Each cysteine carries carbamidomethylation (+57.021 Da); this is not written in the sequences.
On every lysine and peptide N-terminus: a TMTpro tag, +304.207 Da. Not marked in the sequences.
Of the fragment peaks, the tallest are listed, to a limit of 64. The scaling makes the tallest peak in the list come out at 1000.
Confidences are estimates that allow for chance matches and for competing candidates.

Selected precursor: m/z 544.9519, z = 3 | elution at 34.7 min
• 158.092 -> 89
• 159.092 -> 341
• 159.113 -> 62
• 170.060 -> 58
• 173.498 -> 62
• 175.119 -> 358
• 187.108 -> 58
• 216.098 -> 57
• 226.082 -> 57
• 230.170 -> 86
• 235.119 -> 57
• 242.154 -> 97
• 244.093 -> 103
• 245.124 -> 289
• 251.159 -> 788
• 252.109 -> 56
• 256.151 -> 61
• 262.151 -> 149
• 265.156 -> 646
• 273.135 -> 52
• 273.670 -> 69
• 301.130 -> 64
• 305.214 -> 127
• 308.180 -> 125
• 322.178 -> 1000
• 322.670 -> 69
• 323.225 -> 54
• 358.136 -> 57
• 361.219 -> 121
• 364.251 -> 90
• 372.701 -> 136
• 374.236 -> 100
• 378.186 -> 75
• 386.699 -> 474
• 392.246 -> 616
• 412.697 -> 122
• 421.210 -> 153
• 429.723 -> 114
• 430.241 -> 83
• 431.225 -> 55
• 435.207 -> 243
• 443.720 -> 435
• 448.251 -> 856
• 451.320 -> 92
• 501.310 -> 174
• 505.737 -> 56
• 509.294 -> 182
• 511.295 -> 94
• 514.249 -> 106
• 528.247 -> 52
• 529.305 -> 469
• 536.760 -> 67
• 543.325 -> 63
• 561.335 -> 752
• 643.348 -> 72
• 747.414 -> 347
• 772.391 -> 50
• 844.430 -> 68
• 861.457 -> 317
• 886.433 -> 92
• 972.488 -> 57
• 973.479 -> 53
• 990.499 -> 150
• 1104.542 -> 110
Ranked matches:
#1 SHNENWLSVSR (prob. 99%)
Elemental formula: C64[13C]7H110N20[15N]2O22 | Calculated mass: 1631.8341 Da | Precursor error: -0.1 ppm | Intensity explained: 79% | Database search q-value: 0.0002 | Observed mass: 1631.834 Da
Peak annotations:
175.119  y1
262.151  y2
361.219  y3
448.251  y4
561.335  y5
747.414  y6
861.457  y7
990.499  y8
1104.542  y9
392.246  b1
529.305  b2
265.156  b2^2
643.348  b3
322.178  b3^2
772.391  b4
386.699  b4^2
886.433  b5
443.720  b5^2
536.760  b6^2
158.092  y1-NH3
245.124  y2-NH3
430.241  y4-H2O
543.325  y5-H2O
844.430  y7-NH3
972.488  y8-H2O
973.479  y8-NH3
511.295  b2-H2O
256.151  b2-H2O^2
378.186  b4-NH3^2
435.207  b5-NH3^2
528.247  b6-NH3^2
364.251  a1
501.310  a2
159.113  internal SV-CO
187.108  internal SV
216.098  internal NE-CO
226.082  internal NE-H2O
244.093  internal NE
252.109  internal HN
273.135  internal NW-CO
301.130  internal NW
358.136  internal NEN
159.092  imm. W
305.214  tag ion

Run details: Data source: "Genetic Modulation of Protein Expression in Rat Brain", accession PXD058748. The origin of the sample is Rattus norvegicus. The sample: material: whole brain. enzyme=trypsin. The spectra come from Orbitrap Fusion, and fragmentation was by HCD.